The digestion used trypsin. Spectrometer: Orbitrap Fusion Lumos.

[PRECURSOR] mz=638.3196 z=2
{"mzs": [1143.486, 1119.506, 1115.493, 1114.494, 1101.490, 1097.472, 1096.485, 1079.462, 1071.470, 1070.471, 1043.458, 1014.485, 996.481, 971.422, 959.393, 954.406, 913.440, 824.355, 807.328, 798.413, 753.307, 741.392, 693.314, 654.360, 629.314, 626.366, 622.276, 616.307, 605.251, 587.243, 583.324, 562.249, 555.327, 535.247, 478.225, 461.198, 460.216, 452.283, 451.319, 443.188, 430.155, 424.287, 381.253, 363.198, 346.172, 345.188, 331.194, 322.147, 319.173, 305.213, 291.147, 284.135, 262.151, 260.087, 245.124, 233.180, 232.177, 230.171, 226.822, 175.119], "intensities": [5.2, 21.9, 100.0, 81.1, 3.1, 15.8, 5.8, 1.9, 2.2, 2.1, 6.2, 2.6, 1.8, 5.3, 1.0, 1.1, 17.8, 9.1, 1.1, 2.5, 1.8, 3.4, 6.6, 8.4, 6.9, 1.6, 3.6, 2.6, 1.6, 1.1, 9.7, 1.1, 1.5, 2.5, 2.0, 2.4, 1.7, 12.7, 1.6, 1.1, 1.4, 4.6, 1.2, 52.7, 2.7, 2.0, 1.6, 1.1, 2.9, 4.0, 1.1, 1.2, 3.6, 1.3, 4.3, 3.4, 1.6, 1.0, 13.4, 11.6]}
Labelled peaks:
y1: 175.119
y2: 262.151
y3: 363.198
y4: 478.225
y5: 535.247
y6: 622.276
y7: 693.314
y8: 824.355
b1: 452.283
b2: 583.324
b3: 654.360
b4: 741.392
b5: 798.413
b6: 913.440
b7: 1014.485
y2-NH3: 245.124
y3-H2O: 345.188
y3-NH3: 346.172
y4-H2O: 460.216
y4-NH3: 461.198
y6-NH3: 605.251
y8-NH3: 807.328
b7-H2O: 996.481
a1: 424.287
a2: 555.327
a3: 626.366
p-H2O^2+: 629.314
internal SGD: 260.087
tag ion: 305.213
What it could be:
1. [+304.2071]-FMASGDTSR	very strong
Formula: C47[13C]7H87N13[15N]2O18S
Monoisotopic mass: 1274.6250 Da
Explained intensity: 39%
Cleavages seen: 8 of 8
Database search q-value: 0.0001
Precursor neutral mass: 1274.625 Da